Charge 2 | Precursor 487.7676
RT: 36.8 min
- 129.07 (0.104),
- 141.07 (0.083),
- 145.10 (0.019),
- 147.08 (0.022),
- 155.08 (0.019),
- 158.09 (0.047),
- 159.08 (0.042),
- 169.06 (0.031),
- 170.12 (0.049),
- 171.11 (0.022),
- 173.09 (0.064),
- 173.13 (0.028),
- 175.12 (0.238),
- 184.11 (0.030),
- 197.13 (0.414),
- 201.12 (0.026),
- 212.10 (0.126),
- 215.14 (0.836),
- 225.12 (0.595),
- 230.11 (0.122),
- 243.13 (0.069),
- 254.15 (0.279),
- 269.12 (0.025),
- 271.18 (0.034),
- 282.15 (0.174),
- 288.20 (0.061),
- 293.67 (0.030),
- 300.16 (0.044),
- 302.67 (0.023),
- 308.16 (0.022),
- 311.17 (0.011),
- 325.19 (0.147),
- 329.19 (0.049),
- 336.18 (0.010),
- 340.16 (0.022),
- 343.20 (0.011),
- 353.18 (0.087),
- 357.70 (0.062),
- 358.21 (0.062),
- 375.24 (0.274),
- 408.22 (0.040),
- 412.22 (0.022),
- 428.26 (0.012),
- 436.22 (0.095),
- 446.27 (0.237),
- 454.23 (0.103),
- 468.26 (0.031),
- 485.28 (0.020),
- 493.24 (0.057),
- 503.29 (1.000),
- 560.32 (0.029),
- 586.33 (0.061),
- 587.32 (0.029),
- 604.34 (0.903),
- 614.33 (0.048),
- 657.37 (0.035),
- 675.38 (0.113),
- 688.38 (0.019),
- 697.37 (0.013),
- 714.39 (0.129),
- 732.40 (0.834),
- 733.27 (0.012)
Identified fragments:
175.12,y1
288.20,y2
375.24,y3
446.27,y4
503.29,y5
604.34,y6
302.67,y6 2+
675.38,y7
732.40,y8
243.13,b2
300.16,b3
158.09,y1-NH3
271.18,y2-NH3
358.21,y3-NH3
428.26,y4-H2O
485.28,y5-H2O
586.33,y6-H2O
293.67,y6-H2O 2+
657.37,y7-H2O
329.19,y7-H2O 2+
714.39,y8-H2O
357.70,y8-H2O 2+
225.12,b2-H2O
282.15,b3-H2O
353.18,b4-H2O
454.23,b5-H2O
215.14,a2
129.07,int(GA)
141.07,int(TG-H2O)
145.10,int(AT-CO)
155.08,int(AT-H2O)
159.08,int(TG)
171.11,int(LG)
173.09,int(AT)
173.13,int(SL-CO)
201.12,int(SL)
212.10,int(GAT-H2O)
230.11,int(GAT)
343.20,int(LGAT)
Best match: ELGATGASLR
Confidence: 0.99
Calculated mass: 973.5193 Da; Precursor error: +1.4 ppm; Matched intensity: 82%; Organism: Homo sapiens; Neutral mass: 973.521 Da; Order not fixed by the main ion series: E1-L2

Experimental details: Sample: Homo sapiens. Precursors were fragmented using HCD.